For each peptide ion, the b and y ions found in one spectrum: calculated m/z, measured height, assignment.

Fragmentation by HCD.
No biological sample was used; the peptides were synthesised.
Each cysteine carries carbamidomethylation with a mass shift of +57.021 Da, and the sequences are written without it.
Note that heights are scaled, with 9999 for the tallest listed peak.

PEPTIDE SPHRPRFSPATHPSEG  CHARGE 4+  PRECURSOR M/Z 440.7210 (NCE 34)
(185.092,3999) (b2);
(205.082,300) (y2);
(293.496,300) (b7^3+);
(314.140,1000) (y6^2+);
(366.207,400) (b6^2+);
(389.167,900) (y4);
(439.741,900) (b7^2+);
(457.906,1600) (b12^3+);
(483.257,4199) (b8^2+);
(519.267,1999) (b14^3+);
(562.282,400) (b15^3+);
(567.302,2700) (b10^2+);
(617.826,9198) (b11^2+);
(686.355,9999) (b12^2+)

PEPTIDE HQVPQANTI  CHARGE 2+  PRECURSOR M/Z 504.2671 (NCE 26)
(132.102,2800) (y1);
(233.150,9101) (y2);
(266.125,3501) (b2);
(295.656,2400) (b5^2+);
(331.174,1500) (b6^2+);
(365.193,9599) (b3);
(388.196,1100) (b7^2+);
(438.720,6401) (b8^2+);
(590.305,8598) (b5);
(643.341,1800) (y6);
(661.342,7201) (b6);
(775.385,9999) (b7);
(876.432,2300) (b8)

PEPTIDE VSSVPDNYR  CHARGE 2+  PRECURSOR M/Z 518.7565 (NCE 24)
(187.108,1100) (b2);
(274.140,500) (b3);
(332.656,1600) (y5^2+);
(373.208,600) (b4);
(382.190,200) (y6^2+);
(452.225,200) (y3);
(567.252,100) (y4);
(664.305,9999) (y5);
(763.373,400) (y6);
(850.405,2099) (y7);
(937.437,900) (y8)

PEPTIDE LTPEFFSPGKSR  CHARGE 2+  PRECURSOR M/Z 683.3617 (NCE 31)
(175.119,100) (y1);
(215.139,700) (b2);
(262.151,200) (y2);
(463.248,700) (y8^2+);
(527.769,400) (y9^2+);
(544.320,1700) (y5);
(576.296,9999) (y10^2+);
(626.820,700) (y11^2+);
(631.352,1800) (y6);
(778.421,1800) (y7);
(925.489,2099) (y8);
(1054.532,700) (y9);
(1151.584,1700) (y10)

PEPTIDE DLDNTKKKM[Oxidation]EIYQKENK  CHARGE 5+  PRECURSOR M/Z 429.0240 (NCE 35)
(147.113,9999) (y1);
(229.118,4187) (b2);
(259.650,465) (y4^2+);
(261.156,7904) (y2);
(323.680,930) (y5^2+);
(390.198,7441) (y3);
(405.211,6977) (y6^2+);
(408.217,5580) (b7^2+);
(442.896,698) (y10^3+);
(461.753,2325) (y7^2+);
(485.594,1860) (y11^3+);
(499.254,930) (b12^3+);
(518.293,8837) (y4);
(526.275,1395) (y8^2+);
(528.292,3257) (y12^3+);
(561.975,6742) (y13^3+);
(599.792,1628) (y9^2+);
(599.989,2093) (y14^3+);
(638.331,2790) (y15^3+);
(646.352,3488) (y5);
(666.845,1163) (b11^2+);
(727.887,1395) (y11^2+);
(809.415,3488) (y6)

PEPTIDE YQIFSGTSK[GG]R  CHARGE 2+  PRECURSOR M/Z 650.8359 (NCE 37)
(175.119,1400) (y1);
(292.129,9599) (b2);
(405.213,800) (b3);
(417.257,300) (y2);
(448.733,100) (y7^2+);
(504.289,600) (y3);
(605.337,700) (y4);
(662.358,3000) (y5);
(749.390,6498) (y6);
(896.458,9999) (y7);
(1009.543,7997) (y8);
(1137.601,200) (y9)

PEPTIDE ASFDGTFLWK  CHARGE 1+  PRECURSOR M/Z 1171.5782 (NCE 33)
(147.113,1400) (y1);
(159.076,600) (b2);
(306.145,1300) (b3);
(333.192,9999) (y2);
(421.172,2900) (b4);
(446.276,6201) (y3);
(478.193,700) (b5);
(579.241,2099) (b6);
(593.345,3899) (y4);
(694.392,1000) (y5);
(726.309,3100) (b7);
(751.414,5898) (y6);
(839.393,2199) (b8);
(866.441,2500) (y7);
(1013.509,1500) (y8);
(1025.473,1600) (b9)